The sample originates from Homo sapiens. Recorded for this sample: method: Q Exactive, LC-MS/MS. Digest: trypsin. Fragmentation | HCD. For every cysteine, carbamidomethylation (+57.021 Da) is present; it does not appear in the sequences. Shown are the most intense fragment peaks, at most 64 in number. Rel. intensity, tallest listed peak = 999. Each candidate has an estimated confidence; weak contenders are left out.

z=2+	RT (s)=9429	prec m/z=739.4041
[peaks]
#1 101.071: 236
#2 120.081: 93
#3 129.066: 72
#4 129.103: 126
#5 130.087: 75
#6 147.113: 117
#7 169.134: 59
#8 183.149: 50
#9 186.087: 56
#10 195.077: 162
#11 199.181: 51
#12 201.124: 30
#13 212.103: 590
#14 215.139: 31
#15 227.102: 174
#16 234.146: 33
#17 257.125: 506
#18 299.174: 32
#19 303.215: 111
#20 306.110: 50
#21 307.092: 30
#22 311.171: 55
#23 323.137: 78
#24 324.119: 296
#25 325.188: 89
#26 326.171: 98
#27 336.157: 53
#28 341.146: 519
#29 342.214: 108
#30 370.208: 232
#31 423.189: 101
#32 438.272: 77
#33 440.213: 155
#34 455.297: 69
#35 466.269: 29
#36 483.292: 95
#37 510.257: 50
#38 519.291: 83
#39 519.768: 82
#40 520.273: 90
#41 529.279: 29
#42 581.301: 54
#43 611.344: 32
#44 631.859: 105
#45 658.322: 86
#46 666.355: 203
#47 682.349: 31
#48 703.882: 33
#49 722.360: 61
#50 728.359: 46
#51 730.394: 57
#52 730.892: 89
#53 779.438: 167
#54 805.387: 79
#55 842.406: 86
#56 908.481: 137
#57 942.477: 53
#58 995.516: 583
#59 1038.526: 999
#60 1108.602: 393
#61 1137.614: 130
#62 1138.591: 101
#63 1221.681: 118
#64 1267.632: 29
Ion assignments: 147.113 [y1 +K]; 303.215 [y2 +R]; 519.291 [y4 +TN(deam)]; 666.355 [y5 +F]; 779.438 [y6 +L]; 908.481 [y7 +E]; 995.516 [y8 +S]; 1108.602 [y9 +L]; 1221.681 [y10 +L]; 611.344 [y10^2+]; 703.882 [y12^2+ +GQ]; 129.066 [b2 +AG]; 257.125 [b3 +Q]; 370.208 [b4 +L]; 483.292 [b5 +L]; 129.103 [y1-H2O]; 130.087 [y1-NH3]; 466.269 [b5-NH3]; 682.349 [b7-NH3]; 101.071 [a2]; 342.214 [a4]; 455.297 [a5]; 730.394 [prec-H2O^2+]; 730.892 [prec-NH3^2+]; 186.087 [internal GQ]; 201.124 [internal LS]; 299.174 [internal GQL]; 120.081 [immonium F]
Interpretation: AGQLLSELFTN(deam)RK (0.70); or AGQLISELFTN(deam)RK (0.30)
Precursor neutral mass: 1476.794 Da